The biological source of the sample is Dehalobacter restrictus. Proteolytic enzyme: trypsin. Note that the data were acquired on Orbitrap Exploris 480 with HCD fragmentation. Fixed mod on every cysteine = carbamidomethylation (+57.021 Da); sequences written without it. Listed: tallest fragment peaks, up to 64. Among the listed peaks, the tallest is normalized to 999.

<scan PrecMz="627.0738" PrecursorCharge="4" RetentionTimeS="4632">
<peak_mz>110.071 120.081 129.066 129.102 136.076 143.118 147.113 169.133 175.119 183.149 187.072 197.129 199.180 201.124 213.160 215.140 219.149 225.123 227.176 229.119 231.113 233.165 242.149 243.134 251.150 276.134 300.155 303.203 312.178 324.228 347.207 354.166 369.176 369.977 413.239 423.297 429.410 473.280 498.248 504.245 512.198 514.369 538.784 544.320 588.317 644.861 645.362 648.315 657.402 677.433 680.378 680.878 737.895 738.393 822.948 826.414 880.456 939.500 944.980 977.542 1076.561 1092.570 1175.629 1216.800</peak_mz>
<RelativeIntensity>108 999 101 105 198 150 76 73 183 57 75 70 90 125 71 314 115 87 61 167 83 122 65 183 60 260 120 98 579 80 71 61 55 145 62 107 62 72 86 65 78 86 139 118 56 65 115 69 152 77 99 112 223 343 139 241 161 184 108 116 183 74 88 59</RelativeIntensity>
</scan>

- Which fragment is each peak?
  - 175.12: y1
- 312.18: y2
- 826.41: y7
- 939.50: y8
- 1076.56: y9
- 538.78: y9^2+
- 1175.63: y10
- 588.32: y10^2+
- 644.86: y11^2+
- 680.38: y12^2+
- 737.90: y13^2+
- 822.95: y15^2+
- 880.46: y16^2+
- 944.98: y17^2+
- 129.07: b2
- 276.13: b3
- 504.25: b5
- 187.07: int. DA
- 201.12: int. IS
- 213.16: int. LV
- 215.14: int. EL-28
- 225.12: int. EL-18
- 229.12: int. VE
- 242.15: int. QL
- 243.13: int. EL
- 251.15: int. HI
- 300.16: int. IDA
- 413.24: int. IDAL
- 110.07: immonium H
- 120.08: immonium F
- 680.88: y12^2+ 13C
- 738.39: y13^2+ 13C

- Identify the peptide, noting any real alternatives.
    GAFVELEDGIDALVHISQLADHR (firm)

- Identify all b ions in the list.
  b2, b3 and b5.

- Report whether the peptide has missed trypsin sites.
  Zero.